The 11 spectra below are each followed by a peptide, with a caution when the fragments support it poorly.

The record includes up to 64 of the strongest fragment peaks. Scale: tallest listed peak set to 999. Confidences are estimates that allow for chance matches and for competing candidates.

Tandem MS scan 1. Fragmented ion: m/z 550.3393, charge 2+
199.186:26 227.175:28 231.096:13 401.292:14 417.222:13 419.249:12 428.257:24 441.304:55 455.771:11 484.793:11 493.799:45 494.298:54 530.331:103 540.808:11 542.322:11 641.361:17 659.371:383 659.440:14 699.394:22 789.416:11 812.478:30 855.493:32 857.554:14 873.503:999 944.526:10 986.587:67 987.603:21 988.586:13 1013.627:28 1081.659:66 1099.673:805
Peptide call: LIK[hydroxyisobutyryl]EELIR, strong, 90%
Bond coverage: 6 of 7 | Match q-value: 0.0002 | Neutral mass: 1098.664 Da
Ion assignments: 401.292 y3, 530.331 y4, 659.371 y5, 873.503 y6, 986.587 y7, 493.799 y7++, 227.175 b2, 441.304 b3, 699.394 b5, 812.478 b6, 641.361 y5-H2O, 855.493 y6-H2O, 428.257 y6-H2O++, 484.793 y7-H2O++, 1099.673 precursor, 494.298 y7++ 13C

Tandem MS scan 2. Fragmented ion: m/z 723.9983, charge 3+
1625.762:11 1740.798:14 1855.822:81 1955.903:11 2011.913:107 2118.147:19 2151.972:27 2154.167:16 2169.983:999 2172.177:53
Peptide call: SAGVDDQENWHEGK[hydroxyisobutyryl]ENIR, very weak, 35%
Neutral mass: 2168.973 Da
Ion assignments: 1625.762 y12, 1740.798 y13, 1855.822 y14, 2011.913 y16, 2169.983 precursor

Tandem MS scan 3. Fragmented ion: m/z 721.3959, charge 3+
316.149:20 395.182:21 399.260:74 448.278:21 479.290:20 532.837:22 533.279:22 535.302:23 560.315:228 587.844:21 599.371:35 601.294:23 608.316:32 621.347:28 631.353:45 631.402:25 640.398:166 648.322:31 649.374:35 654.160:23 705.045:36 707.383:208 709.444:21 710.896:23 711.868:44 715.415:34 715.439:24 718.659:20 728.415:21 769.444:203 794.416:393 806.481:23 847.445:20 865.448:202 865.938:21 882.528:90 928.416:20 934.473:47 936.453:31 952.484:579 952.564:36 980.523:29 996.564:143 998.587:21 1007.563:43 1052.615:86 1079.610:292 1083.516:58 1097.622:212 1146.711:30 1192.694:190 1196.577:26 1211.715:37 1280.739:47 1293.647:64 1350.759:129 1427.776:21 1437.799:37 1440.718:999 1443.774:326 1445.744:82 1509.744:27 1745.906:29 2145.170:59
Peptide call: ALK[hydroxyisobutyryl]QIEINTISASFGGLASR, moderate, 70%
Neutral mass: 2161.166 Da
Ion assignments: 560.315 y6, 707.383 y7, 794.416 y8, 865.448 y9, 952.484 y10, 399.260 b3, 640.398 b5, 769.444 b6, 882.528 b7, 996.564 b8, 1097.622 b9, 649.374 b11++, 728.415 b13++, 847.445 y9-H2O, 934.473 y10-H2O, 1745.906 y17-H2O, 980.523 y18-H2O++, 1079.610 b9-H2O, 1192.694 b10-H2O, 1350.759 b12-H2O, 1437.799 b13-H2O

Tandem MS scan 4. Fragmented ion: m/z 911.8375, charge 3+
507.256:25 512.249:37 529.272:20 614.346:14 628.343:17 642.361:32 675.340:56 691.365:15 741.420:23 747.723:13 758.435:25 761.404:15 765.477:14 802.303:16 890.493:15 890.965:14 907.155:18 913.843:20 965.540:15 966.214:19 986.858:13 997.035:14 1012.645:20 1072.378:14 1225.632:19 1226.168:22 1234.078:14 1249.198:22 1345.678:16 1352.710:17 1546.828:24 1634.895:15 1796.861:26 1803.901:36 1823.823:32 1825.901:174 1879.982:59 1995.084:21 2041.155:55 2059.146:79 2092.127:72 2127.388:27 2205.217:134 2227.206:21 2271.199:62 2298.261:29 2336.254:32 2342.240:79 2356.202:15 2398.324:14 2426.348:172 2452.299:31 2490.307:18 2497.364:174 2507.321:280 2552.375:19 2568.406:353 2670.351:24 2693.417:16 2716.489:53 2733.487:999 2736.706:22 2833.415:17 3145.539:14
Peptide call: LLGNMIVIVLGHHLGKDFTPAAQAAF, very strong, 99%
Bond coverage: 14 of 25 | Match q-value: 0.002 | Neutral mass: 2732.491 Da | Peptide ends: one end was not made by the enzyme
Ion assignments: 507.256 y5, 675.340 y7, 890.965 y17++, 1879.982 y18, 997.035 y19++, 2092.127 y20, 2205.217 y21, 2336.254 y22, 1225.632 y23++, 2507.321 y24, 529.272 b5, 642.361 b6, 741.420 b7, 2059.146 b19, 2227.206 b21, 2298.261 b22, 2426.348 b23, 2497.364 b24, 1249.198 b24++, 2568.406 b25, 2490.307 y24-NH3, 512.249 b5-NH3, 2041.155 b19-H2O, 2398.324 a23, 2733.487 precursor

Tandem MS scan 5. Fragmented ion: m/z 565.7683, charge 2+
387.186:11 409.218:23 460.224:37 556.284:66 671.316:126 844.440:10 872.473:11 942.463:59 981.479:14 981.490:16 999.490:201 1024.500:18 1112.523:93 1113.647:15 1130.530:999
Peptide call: MGGK[hydroxyisobutyryl]DFSFR, strong, 90%
Bond coverage: 5 of 8 | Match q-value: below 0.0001 | Neutral mass: 1129.522 Da
Ion assignments: 409.218 y3, 556.284 y4, 671.316 y5, 942.463 y7, 999.490 y8, 460.224 b4, 981.479 y8-H2O, 1130.530 precursor, 387.186 internal-GK[hydroxyisobutyryl]D

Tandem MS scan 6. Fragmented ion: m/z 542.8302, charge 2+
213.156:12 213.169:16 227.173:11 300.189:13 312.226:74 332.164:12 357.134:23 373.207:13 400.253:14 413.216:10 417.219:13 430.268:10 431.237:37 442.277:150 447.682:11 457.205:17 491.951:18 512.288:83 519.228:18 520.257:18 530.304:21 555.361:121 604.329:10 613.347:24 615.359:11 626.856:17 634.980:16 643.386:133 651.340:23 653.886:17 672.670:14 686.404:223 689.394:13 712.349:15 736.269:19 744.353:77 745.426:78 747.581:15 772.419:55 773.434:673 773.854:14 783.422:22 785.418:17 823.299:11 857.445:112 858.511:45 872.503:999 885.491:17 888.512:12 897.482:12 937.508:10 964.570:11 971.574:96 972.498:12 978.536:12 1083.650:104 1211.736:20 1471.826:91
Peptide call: IVVSMLPAVR, very strong, 99%
Bond coverage: 6 of 9 | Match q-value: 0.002 | Neutral mass: 1083.646 Da | Peptide ends: one end was not made by the enzyme
Ion assignments: 442.277 y4, 555.361 y5, 686.404 y6, 773.434 y7, 872.503 y8, 971.574 y9, 312.226 b3, 530.304 b5, 643.386 b6, 512.288 b5-H2O, 332.164 internal-SML, 417.219 internal-VVSM

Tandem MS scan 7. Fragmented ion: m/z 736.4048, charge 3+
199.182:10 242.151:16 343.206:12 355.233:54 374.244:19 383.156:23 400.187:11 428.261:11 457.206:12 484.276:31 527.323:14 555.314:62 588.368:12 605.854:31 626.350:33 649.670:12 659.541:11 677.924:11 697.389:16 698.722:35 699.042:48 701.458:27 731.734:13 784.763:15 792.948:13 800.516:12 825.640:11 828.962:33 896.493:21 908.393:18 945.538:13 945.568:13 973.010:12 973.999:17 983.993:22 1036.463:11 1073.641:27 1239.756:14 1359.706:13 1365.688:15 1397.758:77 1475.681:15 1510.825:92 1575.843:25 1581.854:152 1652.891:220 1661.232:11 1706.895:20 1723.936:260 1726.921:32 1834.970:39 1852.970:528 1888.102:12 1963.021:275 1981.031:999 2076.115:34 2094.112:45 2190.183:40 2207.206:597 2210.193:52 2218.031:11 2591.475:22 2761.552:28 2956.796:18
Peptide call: LLQEAAANWHSWVIK[hydroxyisobutyryl]VQK, strong, 90%
Bond coverage: 13 of 17 | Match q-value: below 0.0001 | Neutral mass: 2206.193 Da
Ion assignments: 374.244 y3, 588.368 y4, 701.458 y5, 800.516 y6, 1073.641 y8, 605.854 y9++, 1510.825 y11, 1581.854 y12, 1652.891 y13, 1723.936 y14, 1852.970 y15, 1981.031 y16, 2094.112 y17, 355.233 b3, 484.276 b4, 555.314 b5, 626.350 b6, 697.389 b7, 1706.895 y14-NH3, 1834.970 y15-H2O, 1963.021 y16-H2O, 2076.115 y17-H2O, 199.182 a2, 527.323 a5, 2207.206 precursor, 242.151 internal-LQ

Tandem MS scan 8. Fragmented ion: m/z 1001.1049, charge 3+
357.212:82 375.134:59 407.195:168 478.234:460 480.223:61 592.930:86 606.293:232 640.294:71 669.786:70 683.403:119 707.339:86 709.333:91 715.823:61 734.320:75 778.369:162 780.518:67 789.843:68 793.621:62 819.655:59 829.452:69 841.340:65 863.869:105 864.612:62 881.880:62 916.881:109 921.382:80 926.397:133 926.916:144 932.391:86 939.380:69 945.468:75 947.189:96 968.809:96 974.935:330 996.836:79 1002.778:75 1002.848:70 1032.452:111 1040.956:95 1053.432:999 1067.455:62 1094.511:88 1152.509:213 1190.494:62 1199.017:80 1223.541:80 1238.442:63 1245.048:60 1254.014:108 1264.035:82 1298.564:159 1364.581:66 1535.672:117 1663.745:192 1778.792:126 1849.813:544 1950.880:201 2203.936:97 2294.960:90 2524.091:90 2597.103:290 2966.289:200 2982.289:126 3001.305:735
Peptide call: AVIK[hydroxyisobutyryl]NADM[Oxidation]SEDMQQDAVDC[Carbamidomethyl]ATQAMEK, moderate, 80%; AVIK[hydroxyisobutyryl]NADMSEDM[Oxidation]QQDAVDC[Carbamidomethyl]ATQAMEK, very weak, 5%
Positional isomers that this scan does not fully resolve.
Neutral mass: 3000.293 Da
Ion assignments, assuming the first: 407.195 y3, 478.234 y4, 606.293 y5, 707.339 y6, 778.369 y7, 1053.432 y9, 1152.509 y10, 1223.541 y11, 669.786 y12++, 683.403 b6, 945.468 b8, 1535.672 b13, 1663.745 b14, 1849.813 b16, 974.935 b17++, 1032.452 b18++, 2294.960 b20, 2524.091 b22, 921.382 y8-NH3, 916.881 b16-NH3++, 1254.014 b22-NH3++, 3001.305 precursor, 375.134 internal-DMQ

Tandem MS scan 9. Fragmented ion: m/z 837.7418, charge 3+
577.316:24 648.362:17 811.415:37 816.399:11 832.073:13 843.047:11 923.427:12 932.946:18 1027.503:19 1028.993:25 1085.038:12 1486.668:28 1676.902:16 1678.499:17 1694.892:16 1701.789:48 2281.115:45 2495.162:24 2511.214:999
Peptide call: TENLDDEEKLNNAK[hydroxyisobutyryl]YAISMAR, very weak, 35%
Neutral mass: 2510.204 Da
Ion assignments: 577.316 y5, 811.415 y7, 1694.892 y14, 1027.503 y17++, 2281.115 y19, 1486.668 b13, 923.427 b15-H2O++, 832.073 precursor-NH3+++, 2511.214 precursor

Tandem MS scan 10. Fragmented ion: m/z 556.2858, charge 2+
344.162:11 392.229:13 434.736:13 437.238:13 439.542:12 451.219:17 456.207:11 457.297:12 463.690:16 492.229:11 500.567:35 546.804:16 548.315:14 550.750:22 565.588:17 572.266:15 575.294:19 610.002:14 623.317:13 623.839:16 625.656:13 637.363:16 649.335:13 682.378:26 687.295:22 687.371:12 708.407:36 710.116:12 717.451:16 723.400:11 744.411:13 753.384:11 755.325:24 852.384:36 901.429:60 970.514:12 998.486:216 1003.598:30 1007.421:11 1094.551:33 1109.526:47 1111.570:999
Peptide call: LPK[hydroxyisobutyryl]DFYDK, strong, 90%
Bond coverage: 5 of 7 | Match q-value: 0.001 | Neutral mass: 1110.557 Da
Ion assignments: 572.266 y4, 687.295 y5, 901.429 y6, 451.219 y6++, 998.486 y7, 687.371 b5, 1111.570 precursor

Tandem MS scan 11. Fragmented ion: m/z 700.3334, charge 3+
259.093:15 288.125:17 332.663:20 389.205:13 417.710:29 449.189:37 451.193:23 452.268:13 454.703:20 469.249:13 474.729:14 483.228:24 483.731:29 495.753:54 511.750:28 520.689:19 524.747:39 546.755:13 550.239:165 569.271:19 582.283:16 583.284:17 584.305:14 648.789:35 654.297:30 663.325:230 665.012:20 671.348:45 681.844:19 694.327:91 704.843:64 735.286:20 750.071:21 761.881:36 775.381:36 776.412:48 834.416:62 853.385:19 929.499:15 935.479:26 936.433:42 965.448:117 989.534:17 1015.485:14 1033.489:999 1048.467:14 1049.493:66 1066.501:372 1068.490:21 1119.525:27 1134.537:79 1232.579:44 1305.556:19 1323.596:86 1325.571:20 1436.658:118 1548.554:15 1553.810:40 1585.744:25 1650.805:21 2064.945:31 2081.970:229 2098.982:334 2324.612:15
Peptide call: LK[Lactyl]HGYYMTPC[Carbamidomethyl]ILTNC[Carbamidomethyl]R, strong, 85%
Bond coverage: 9 of 15 | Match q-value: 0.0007 | Neutral mass: 2097.978 Da
Ion assignments: 449.189 y3, 550.239 y4, 663.325 y5, 776.412 y6, 936.433 y7, 1033.489 y8, 1134.537 y9, 671.348 b5, 834.416 b6, 417.710 b6++, 965.448 b7, 483.228 b7++, 1066.501 b8, 582.283 b9++, 1323.596 b10, 1436.658 b11, 775.381 b12++, 1650.805 b13, 1015.485 y8-H2O, 1049.493 b8-NH3, 524.747 b8-H2O++, 1305.556 b10-H2O, 694.327 precursor-H2O+++, 2098.982 precursor, 483.731 b7++ 13C

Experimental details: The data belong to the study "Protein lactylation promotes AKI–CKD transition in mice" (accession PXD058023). organism=Mus musculus. Peptides were produced with trypsin as the protease. Instrument for these spectra: timsTOF Pro. Where isotope peaks gave a fragment's charge, it was converted to its singly charged m/z.